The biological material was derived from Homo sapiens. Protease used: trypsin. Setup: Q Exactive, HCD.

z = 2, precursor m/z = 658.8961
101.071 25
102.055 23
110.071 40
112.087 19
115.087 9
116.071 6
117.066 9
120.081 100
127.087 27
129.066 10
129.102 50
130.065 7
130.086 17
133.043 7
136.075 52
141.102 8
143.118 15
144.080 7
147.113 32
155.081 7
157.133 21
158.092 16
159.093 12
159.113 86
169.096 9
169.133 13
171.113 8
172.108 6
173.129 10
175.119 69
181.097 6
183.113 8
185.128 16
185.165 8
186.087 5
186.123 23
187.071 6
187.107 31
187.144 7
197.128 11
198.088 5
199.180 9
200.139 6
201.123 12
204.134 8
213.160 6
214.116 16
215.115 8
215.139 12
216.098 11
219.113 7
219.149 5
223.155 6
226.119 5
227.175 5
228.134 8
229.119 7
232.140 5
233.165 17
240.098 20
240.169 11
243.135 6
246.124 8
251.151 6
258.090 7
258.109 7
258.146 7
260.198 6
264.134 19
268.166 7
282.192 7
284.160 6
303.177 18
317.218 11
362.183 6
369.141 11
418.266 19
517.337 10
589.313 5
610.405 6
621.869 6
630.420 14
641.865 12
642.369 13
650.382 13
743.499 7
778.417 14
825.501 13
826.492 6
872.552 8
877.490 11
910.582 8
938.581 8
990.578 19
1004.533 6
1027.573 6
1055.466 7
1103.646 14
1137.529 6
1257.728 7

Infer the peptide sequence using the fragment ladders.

For the precursor at m/z 658.8961 in charge state 2+, the neutral mass is 1315.778 Da.

Take water plus a proton (19.018) as the start and read the y series from the C-terminus:
y1 175.119: +156.101 = R
y2 232.140: +57.021 = G
y? 778.417: +546.277 = a gap, left open
y? 877.490: +99.073 = V
y? 990.578: +113.088 = L/I
y? 1103.646: +113.068 = L/I
How far from the last y ion to MH+? 213.14 = R with the terminal +57.02

Reading the b ions from the N-terminus, with a proton (1.007) as the start:
b? 610.405: +609.398 = a gap, left open
b? 825.501: +215.096 = a gap consistent with N + T, or Q + S
b? 938.581: +113.080 = L/I
From the last b ion to the whole peptide (MH+, less water): 360.19 = a gap, left open

Between the cleavages of b 610.405 and y 778.417, by the precursor mass: 71.03 = A
Between the cleavages of b 938.581 and y 232.140, by the precursor mass: 147.07 = F

Result: [Carbamidomethyl]-RLLVA<gap 215.096>LFGR, incomplete where a mass is shown. Read L as L or I.

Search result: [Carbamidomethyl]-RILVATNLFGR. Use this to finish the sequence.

215.096 = TN (calculated 215.091)
The whole peptide comes to 1315.772 Da, against 1315.778 measured.

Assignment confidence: 0.85
Marked peaks: 112.087 [R-NH3 immonium]; 120.081 [F immonium]; 158.092 [y1-NH3]; 175.119 [y1]; 215.115 [y2-NH3]; 232.140 [y2]; 362.183 [y3-NH3]; 589.313 [y5-NH3]; 610.405 [b5]; 650.382 [p-NH3++]; 778.417 [y7]; 825.501 [b7]; 877.490 [y8]; 910.582 [a8]; 938.581 [b8]; 990.578 [y9]; 1103.646 [y10]